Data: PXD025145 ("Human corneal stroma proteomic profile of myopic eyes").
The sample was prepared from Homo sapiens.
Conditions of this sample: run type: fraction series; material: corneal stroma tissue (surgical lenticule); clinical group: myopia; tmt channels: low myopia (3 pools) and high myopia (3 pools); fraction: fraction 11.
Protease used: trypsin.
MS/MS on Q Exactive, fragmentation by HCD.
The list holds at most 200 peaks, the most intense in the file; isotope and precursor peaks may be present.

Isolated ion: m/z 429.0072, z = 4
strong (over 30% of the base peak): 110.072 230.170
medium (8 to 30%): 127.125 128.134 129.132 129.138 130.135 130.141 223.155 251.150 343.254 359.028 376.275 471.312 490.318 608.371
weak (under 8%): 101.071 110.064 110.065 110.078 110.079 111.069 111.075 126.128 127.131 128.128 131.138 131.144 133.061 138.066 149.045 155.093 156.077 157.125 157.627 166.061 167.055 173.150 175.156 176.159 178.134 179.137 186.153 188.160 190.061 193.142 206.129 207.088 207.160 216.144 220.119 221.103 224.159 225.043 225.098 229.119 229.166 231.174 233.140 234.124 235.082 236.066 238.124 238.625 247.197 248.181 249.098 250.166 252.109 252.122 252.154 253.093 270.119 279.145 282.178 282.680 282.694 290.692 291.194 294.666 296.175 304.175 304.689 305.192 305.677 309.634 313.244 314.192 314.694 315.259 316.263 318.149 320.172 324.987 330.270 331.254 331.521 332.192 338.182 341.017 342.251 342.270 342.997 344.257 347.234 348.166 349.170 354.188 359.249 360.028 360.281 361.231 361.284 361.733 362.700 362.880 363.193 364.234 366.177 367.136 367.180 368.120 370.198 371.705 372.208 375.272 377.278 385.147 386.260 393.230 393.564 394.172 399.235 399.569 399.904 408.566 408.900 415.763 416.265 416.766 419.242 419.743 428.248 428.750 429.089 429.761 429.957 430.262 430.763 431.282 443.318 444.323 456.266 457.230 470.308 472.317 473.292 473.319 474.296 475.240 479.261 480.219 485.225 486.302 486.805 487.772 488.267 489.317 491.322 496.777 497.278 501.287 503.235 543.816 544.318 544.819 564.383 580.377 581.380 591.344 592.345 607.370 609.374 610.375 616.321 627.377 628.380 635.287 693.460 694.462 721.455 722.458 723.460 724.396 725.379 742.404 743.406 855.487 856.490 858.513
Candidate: [+229.1629]-LQHLHLDHNK[+229.1629]
Probability correct: 0.90
Competing matches: nothing close
Molecular formula: C71[13C]8H127N21[15N]2O19
Monoisotopic mass: 1711.9888 Da
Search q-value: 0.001
Protein match: Keratocan (KERA, O60938)
Position in protein: 284-293
Taxon: Homo sapiens
Neutral mass: 1712.000 Da
Termini: one end was not made by the enzyme
Residues the ladder does not order: none
Assignments: immonium Q at 101.07 | immonium H at 110.07 | tag reporter at 126.13 | tag reporter at 127.13 | tag reporter at 127.13 | tag reporter at 128.13 | tag reporter at 128.13 | tag reporter at 129.13 | tag reporter at 129.14 | tag reporter at 130.14 | tag reporter at 130.14 | tag reporter at 131.14 | tag reporter at 131.14 | int(HL-CO) at 223.16 | int(HL-CO) isotope at 224.16 | int(DH-CO) at 225.10 | int(LD) at 229.12 | intact tag at 230.17 | intact tag isotope at 231.17 | int(HL) at 251.15 | int(HN) at 252.11 | int(HL) isotope at 252.15 | int(DH) at 253.09 | b3-NH3++ at 296.18 | b3++ at 304.69 | b3++ isotope at 305.19 | y3-NH3++ at 305.68 | y3++ at 314.19 | y3++ isotope at 314.69 | a1+ at 315.26 | a1+ isotope at 316.26 | y6+++ at 331.52 | b1+ at 343.25 | b1+ isotope at 344.26 | y1-NH3+ at 359.25 | b4++ at 361.23 | b4++ isotope at 361.73 | y4-H2O++ at 362.70 | b7+++ at 362.88 | y4-NH3++ at 363.19 | int(LHL) at 364.23 | int(HLD) at 366.18 | int(DHN) at 367.14 | int(HLD) isotope at 367.18 | y4++ at 371.71 | y4++ isotope at 372.21 | y1+ at 376.28 | y1+ isotope at 377.28 | b8+++ at 408.57 | b8+++ isotope at 408.90 | y5-H2O++ at 419.24 | y5-H2O++ isotope at 419.74 | a2+ at 443.32 | a2+ isotope at 444.32 | b2+ at 471.31 | b2+ isotope at 472.32 | y2-NH3+ at 473.29 | b2+ 2nd isotope at 473.32 | y2-NH3+ isotope at 474.30 | int(LHLD) at 479.26 | int(LDHN) at 480.22 | b6++ at 486.30 | b6++ isotope at 486.81 | y6-H2O++ at 487.77 | y6-NH3++ at 488.27 | y2+ at 490.32 | y2+ isotope at 491.32 | y6++ at 496.78 | y6++ isotope at 497.28 | int(HLDH) at 503.24 | b7++ at 543.82 | b7++ isotope at 544.32 | b7++ 2nd isotope at 544.82 | a3+ at 580.38 | a3+ isotope at 581.38 | b3-NH3+ at 591.34 | b3-NH3+ isotope at 592.35 | b3+ at 608.37 | b3+ isotope at 609.37 | b3+ 2nd isotope at 610.38 | y3+ at 627.38 | y3+ isotope at 628.38 | a4+ at 693.46 | a4+ isotope at 694.46 | b4+ at 721.46 | b4+ isotope at 722.46 | b4+ 2nd isotope at 723.46 | y4-H2O+ at 724.40 | y4-NH3+ at 725.38 | y4+ at 742.40 | y4+ isotope at 743.41 | y5+ at 855.49 | y5+ isotope at 856.49 | b5+ at 858.51